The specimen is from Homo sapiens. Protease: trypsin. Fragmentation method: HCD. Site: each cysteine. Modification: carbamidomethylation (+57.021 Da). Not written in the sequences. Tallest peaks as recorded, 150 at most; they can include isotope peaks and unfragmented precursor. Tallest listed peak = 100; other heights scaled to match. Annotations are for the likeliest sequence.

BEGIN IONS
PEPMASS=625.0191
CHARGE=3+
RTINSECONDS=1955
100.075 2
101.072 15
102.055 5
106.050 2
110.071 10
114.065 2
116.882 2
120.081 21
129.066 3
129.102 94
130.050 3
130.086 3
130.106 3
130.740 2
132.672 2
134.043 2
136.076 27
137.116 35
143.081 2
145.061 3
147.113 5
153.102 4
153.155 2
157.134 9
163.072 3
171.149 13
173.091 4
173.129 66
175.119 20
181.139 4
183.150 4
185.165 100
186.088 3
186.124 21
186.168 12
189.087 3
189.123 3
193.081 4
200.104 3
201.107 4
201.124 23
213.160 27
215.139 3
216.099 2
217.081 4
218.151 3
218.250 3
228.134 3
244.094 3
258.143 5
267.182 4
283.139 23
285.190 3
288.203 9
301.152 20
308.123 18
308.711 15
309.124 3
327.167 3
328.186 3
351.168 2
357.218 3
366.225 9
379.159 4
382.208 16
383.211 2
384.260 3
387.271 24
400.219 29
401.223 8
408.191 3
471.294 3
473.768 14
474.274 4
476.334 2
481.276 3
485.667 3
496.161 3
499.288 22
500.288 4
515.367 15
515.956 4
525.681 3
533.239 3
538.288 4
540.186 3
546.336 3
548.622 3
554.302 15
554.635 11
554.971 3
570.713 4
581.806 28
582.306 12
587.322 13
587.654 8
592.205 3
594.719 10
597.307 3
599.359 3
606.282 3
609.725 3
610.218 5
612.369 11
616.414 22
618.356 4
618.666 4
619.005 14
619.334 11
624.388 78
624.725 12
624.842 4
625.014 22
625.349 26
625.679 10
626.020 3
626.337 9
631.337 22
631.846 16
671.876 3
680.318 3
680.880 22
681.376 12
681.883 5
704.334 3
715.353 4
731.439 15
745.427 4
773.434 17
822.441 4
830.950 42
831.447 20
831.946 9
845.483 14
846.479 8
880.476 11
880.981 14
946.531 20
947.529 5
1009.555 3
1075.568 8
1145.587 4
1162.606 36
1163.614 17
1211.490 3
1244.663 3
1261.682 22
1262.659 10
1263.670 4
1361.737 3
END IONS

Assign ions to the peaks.
175.119 = y1 +R | 288.203 = y2 +L | 387.271 = y3 +V | 515.367 = y4 +K | 616.414 = y5 +T | 308.711 = y5++ | 731.439 = y6 +D | 366.225 = y6++ | 845.483 = y7 +N | 946.531 = y8 +T | 473.768 = y8++ | 1075.568 = y9 +E | 538.288 = y9++ | 1162.606 = y10 +S | 581.806 = y10++ | 1261.682 = y11 +V | 631.337 = y11++ | 680.880 = y12++ +V | 773.434 = y14++ +GK | 515.956 = y14+++ | 830.950 = y15++ +D | 554.302 = y15+++ | 880.476 = y16++ +V | 587.322 = y16+++ | 213.160 = b2 +IV | 328.186 = b3 +D | 612.369 = b6 +GKV | 357.218 = y6-H2O++ | 1145.587 = y10-NH3 | 1244.663 = y11-NH3 | 671.876 = y12-H2O++ | 822.441 = y15-NH3++ | 185.165 = a2 | 619.005 = p-H2O+++ | 625.014 = p+++ | 186.124 = int. GK | 189.087 = int. SE-CO | 216.099 = int. TN | 217.081 = int. SE | 285.190 = int. GKV | 301.152 = int. DGK | 384.260 = int. GKVV | 400.219 = int. VDGK | 102.055 = imm E | 186.168 = a2 13C | 401.223 = int. VDGK 13C | 474.274 = y8++ 13C | 554.635 = y15+++ 13C | 554.971 = y15+++ 13C2 | 582.306 = y10++ 13C | 587.654 = y16+++ 13C | 619.334 = p-H2O+++ 13C | 625.349 = p+++ 13C | 625.679 = p+++ 13C2 | 681.376 = y12++ 13C | 681.883 = y12++ 13C2 | 831.447 = y15++ 13C | 831.946 = y15++ 13C2 | 846.479 = y7 13C | 880.981 = y16++ 13C | 947.529 = y8 13C | 1163.614 = y10 13C

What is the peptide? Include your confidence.
IVDGKVVSETNDTKVLR 99%